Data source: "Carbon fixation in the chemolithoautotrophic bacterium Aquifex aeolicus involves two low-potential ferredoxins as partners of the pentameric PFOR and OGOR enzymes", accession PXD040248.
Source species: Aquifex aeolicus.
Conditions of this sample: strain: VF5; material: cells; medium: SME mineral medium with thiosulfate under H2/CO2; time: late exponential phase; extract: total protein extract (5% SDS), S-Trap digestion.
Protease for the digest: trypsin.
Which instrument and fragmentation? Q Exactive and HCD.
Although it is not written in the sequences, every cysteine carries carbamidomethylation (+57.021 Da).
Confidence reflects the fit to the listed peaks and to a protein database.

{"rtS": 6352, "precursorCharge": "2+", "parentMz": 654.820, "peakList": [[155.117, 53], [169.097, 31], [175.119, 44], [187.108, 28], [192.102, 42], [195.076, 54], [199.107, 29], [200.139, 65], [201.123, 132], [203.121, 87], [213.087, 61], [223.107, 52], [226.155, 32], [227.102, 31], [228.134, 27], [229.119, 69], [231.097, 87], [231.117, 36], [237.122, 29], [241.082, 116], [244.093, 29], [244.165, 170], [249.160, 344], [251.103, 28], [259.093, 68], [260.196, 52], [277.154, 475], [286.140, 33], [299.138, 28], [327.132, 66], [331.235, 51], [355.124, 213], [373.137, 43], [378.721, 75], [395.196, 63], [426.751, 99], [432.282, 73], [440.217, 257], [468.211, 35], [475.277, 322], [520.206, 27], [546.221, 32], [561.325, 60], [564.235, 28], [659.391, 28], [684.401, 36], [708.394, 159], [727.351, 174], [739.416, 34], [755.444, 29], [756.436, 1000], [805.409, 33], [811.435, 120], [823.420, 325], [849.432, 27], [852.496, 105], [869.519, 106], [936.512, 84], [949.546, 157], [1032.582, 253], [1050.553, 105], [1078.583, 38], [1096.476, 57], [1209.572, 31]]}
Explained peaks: 260.196 is y2, 331.235 is y3, 432.282 is y4, 561.325 is y5, 708.394 is y6, 823.420 is y7, 936.512 is y8, 1050.553 is y9, 259.093 is b2, 373.137 is b3, 805.409 is y7-H2O, 241.082 is b2-H2O, 355.124 is b3-H2O, 468.211 is b4-H2O, 231.097 is a2
First choice: EENLDFETALK - 0.99
Chemical formula: C57H89N13O22
Monoisotopic mass: 1307.6245 Da
Matched intensity: 23%
Cleavages seen: 8 of 10
Taxon: Aquifex aeolicus
Precursor neutral mass: 1307.625 Da
Cleavage: one end was not made by the enzyme